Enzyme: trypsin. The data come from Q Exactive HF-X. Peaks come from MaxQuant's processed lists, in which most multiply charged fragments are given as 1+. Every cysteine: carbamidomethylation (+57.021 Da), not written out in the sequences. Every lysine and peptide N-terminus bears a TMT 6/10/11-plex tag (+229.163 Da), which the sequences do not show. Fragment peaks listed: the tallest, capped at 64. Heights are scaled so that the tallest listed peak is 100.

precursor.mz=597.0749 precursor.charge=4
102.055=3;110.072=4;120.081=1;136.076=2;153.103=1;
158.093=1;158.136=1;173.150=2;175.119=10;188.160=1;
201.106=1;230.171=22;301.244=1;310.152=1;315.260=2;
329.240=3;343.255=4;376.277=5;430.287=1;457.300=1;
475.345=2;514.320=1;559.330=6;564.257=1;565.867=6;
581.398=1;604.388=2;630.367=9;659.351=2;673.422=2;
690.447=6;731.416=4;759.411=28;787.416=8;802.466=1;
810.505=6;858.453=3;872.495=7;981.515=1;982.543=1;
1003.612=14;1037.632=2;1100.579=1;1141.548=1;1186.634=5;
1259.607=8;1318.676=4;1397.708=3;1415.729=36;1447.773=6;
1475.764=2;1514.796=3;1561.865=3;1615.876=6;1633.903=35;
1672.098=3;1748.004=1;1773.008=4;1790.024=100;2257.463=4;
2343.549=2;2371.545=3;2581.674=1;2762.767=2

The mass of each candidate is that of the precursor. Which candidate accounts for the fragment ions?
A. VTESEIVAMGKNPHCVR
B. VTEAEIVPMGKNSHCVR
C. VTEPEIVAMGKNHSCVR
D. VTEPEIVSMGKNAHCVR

B, namely VTEAEIVPMGKNSHCVR.

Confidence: confident, 99%
Labelled peaks:
| m/z | ion |
|---|---|
| 759.411 | b5 |
| 230.171 | cleaved tag |
| 175.119 | y1 |
| 630.367 | b4 |
| 872.495 | b6 |
| 559.330 | b3 |
| 1186.634 | y8 |
| 110.072 | immonium H |
| 731.416 | a5 |
| 1397.708 | y10-NH3 |
| 329.240 | b1 |
| 102.055 | immonium E |
| 430.287 | b2 |
| 301.244 | a1 |
| 158.093 | y1-NH3 |